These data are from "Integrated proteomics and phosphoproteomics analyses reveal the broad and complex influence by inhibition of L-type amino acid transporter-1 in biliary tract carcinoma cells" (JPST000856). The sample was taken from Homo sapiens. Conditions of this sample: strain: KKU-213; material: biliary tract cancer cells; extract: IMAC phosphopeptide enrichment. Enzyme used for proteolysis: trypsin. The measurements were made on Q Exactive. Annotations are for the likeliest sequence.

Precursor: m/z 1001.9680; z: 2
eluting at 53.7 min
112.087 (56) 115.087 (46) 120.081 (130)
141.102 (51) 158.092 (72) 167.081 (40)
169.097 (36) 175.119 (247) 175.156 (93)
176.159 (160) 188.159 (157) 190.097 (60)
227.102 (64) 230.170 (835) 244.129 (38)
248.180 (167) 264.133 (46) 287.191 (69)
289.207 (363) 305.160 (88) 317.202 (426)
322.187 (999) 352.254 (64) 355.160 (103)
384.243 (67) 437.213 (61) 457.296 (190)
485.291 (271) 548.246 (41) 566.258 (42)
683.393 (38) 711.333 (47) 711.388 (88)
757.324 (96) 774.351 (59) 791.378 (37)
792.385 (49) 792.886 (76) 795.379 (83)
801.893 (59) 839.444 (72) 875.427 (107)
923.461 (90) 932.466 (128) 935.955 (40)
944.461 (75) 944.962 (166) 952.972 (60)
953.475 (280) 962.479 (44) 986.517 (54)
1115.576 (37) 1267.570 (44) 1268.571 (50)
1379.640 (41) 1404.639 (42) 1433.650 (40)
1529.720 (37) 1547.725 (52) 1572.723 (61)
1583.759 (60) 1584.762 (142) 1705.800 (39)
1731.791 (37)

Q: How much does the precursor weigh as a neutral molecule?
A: By the relation M = (m/z − 1.00728) × 2, M is 2001.921 Da.

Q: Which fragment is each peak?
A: immonium R-NH3 112.087; immonium F 120.081; internal-PA-CO 141.102; y1-NH3 158.092; internal-PA 169.097; y1 175.119; internal-PE 227.102; cleaved tag 230.170; a1 289.207; y2-NH3 305.160; b1 317.202; y2 322.187; internal-PEQ 355.160; y3 437.213; a3 457.296; b3 485.291; y4-H2O 548.246; y4 566.258; a5 683.393; b5 711.388; y6-H3PO4 791.378; b12-H3PO4++ 792.385; b12-H3PO4++ isotope 792.886; b6 839.444; p-H3PO4++ 952.972; b7 986.517; b12-H3PO4 1583.759

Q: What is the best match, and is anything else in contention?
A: (+229.16)-SPAPEQFQS(+79.97)REDFR
Posterior probability: 0.99

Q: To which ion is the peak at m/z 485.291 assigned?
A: What appears at m/z 485.291 is b3, namely the first 3 residues (SPA), charge 1+.

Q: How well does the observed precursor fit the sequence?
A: Calculated m/z: 1001.9647; error: +3.3 ppm.

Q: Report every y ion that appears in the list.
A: y1, y2, y3 and y4.

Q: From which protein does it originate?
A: SH3 domain-binding protein 4 (SH3BP4, Q9P0V3), residues 271 to 284.